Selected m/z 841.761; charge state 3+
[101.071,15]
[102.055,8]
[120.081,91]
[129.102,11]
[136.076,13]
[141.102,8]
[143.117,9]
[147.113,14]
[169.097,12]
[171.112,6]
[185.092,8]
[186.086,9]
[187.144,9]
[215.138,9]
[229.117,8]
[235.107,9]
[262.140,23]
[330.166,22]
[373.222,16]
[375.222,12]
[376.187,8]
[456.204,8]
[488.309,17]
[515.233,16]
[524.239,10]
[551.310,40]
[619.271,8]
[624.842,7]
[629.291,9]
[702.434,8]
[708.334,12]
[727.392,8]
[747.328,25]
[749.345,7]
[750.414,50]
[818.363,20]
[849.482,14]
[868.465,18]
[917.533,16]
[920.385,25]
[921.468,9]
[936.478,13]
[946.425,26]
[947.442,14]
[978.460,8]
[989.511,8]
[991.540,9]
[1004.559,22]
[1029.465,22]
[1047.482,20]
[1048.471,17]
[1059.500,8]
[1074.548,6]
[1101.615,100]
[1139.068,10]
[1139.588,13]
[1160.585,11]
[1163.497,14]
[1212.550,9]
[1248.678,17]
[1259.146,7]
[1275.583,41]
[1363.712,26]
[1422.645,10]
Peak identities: [(147.11, "y1 +K"), (262.14, "y2 +D"), (375.22, "y3 +I"), (488.31, "y4 +L"), (702.43, "y6 +TI"), (917.53, "y8 +SQ"), (1004.56, "y9 +S"), (1101.62, "y10 +P"), (551.31, "y10^2+"), (1248.68, "y11 +F"), (624.84, "y11^2+"), (1363.71, "y12 +D"), (169.10, "b2 +AP"), (456.20, "b5 +TGE"), (619.27, "b6 +Y"), (747.33, "b7 +Q"), (818.36, "b8 +A"), (946.43, "b9 +Q"), (1047.48, "b10 +T"), (1275.58, "b12 +ID"), (1422.65, "b13 +F"), (129.10, "y1-18"), (1029.47, "b10-18"), (141.10, "a2"), (185.09, "PS internal"), (187.14, "TI-28 internal"), (215.14, "TI internal"), (229.12, "ID internal"), (330.17, "TID internal"), (376.19, "IDF internal"), (101.07, "imm(Q)"), (102.06, "imm(E)"), (120.08, "imm(F)"), (136.08, "imm(Y)")]
Top candidate: APTGEYQAQTIDFPSSQTILIDK
Est. probability: 98%
Modifications: none; Molecular formula: C112H175N27O39; Calculated mass: 2522.2540 Da; Matched intensity: 65%; Bond coverage: 17 of 22; Measured neutral mass: 2522.261 Da; Residues whose order the peaks leave open: A1-P2, T3-E5, S16-Q17, T18-I19

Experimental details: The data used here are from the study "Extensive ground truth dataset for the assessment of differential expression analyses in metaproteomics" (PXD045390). Digestion enzyme: trypsin. MS instrument: Orbitrap Exploris 480 | fragmentation: HCD.